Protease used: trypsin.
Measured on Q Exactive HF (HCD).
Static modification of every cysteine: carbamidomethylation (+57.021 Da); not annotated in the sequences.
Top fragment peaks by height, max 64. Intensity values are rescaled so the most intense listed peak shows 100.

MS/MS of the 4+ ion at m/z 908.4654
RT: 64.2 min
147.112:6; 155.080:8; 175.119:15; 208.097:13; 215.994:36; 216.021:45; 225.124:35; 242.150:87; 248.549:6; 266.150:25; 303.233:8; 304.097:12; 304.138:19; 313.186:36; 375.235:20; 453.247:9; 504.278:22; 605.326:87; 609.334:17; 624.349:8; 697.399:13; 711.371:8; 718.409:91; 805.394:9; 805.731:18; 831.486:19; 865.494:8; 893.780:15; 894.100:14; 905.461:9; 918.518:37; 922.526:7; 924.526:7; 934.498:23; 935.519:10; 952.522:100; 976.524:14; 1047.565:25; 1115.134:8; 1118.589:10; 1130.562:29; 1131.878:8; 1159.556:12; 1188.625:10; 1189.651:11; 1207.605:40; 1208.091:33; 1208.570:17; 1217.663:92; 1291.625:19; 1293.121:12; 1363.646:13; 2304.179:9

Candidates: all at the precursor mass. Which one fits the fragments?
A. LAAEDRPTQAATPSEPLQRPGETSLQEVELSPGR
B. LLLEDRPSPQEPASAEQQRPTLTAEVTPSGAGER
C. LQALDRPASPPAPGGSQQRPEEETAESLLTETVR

C, sequence LQALDRPASPPAPGGSQQRPEEETAESLLTETVR. Matched b and y ions by option: 1 for A, 2 for B and 21 for C.

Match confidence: 0.99
Peaks accounted for: PG internal (155.080), y1 (175.119), b2-NH3 (225.124), b2 (242.150), PPA internal (266.150), b3 (313.186), y3 (375.235), y4 (504.278), y5 (605.326), b12++ (609.334), b6 (697.399), y6 (718.409), y22+++ (805.394), y22+++ isotope (805.731), y7 (831.486), b8 (865.494), y25+++ (893.780), y8 (918.518), a9 (924.526), b9-H2O (934.498), b9 (952.522), y9 (1047.565), y10 (1118.589), y20++ (1130.562), y22++ (1207.605), b12 (1217.663), y24++ (1291.625)